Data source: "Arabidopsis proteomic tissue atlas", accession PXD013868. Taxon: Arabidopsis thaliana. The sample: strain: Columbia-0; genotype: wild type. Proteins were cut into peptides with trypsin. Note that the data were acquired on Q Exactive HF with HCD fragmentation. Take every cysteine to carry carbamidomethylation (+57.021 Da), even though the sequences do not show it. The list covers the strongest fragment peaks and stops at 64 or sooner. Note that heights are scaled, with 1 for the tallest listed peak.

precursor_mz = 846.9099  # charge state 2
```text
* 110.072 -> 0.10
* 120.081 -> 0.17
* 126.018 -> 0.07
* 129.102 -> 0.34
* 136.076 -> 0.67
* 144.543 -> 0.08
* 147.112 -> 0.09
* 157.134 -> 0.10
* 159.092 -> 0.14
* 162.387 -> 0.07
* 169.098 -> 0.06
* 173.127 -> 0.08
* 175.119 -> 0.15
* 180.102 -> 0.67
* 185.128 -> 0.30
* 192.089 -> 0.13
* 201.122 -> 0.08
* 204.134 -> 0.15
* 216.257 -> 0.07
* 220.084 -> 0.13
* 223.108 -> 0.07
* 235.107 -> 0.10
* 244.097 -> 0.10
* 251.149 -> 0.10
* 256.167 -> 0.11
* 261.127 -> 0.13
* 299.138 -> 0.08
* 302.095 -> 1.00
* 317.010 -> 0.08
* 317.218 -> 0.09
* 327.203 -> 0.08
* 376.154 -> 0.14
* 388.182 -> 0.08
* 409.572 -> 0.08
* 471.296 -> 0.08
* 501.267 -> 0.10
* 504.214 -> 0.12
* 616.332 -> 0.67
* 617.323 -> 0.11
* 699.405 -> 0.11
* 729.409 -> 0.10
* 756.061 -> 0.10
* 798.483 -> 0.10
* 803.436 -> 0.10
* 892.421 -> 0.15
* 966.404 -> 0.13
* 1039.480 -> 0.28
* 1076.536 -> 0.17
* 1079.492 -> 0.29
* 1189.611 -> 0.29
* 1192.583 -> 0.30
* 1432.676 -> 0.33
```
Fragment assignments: y1-H2O at 129.102, y1 at 147.112, imm. W at 159.092, y2 at 204.134, b2 at 261.127, y3 at 317.218, b3 at 376.154, y5-H2O at 501.267, b4 at 504.214, y6 at 616.332, y7 at 729.409, y9 at 1076.536, y10 at 1189.611, y12 at 1432.676
Best match: LM(+15.99)DQLEW(+31.99)LPDSLGK
Posterior probability: 85%
Other candidates: other (15%)
Modifications: oxidation on M2 and dioxidation on W7 | Calculated mass: 1691.8076 Da | Precursor error: -1.4 ppm | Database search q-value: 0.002 | Measured neutral mass: 1691.805 Da | Residues whose order the peaks leave open: L1-M2, E6-W7, P9-S11